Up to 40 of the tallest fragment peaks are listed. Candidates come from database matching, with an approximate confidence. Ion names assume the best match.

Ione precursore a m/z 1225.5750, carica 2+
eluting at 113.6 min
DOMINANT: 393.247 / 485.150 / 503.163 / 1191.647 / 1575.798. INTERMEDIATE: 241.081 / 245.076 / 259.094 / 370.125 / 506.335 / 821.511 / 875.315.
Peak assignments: y3 +FVK = 393.247, y4 +L = 506.335, y7 +TTI = 821.511, y11 = 1191.647, y15 = 1575.798, b2 +EE = 259.094, b4 +ED = 503.163, b8 = 875.315, b2-H2O = 241.081, b3-H2O = 370.125, b4-H2O = 485.150, internal ED = 245.076
Rank 1: EEEDVSGEPEASPSADTTILFVK
Assignment confidence: fairly confident, 90%
Other candidates: n/a
Elemental formula: C105H164N24O43; Matched intensity: 100%; Protein match: Translocon-associated protein subunit alpha (SSR1, P43307); Residues: 69-91; Organism: Homo sapiens; Neutral mass: 2449.135 Da

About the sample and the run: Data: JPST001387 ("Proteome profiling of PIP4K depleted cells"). The sample derives from Homo sapiens. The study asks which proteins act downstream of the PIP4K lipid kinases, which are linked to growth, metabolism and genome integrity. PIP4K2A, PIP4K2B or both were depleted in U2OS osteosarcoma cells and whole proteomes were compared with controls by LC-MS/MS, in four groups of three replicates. The digesting enzyme was trypsin. Instrument: Q Exactive.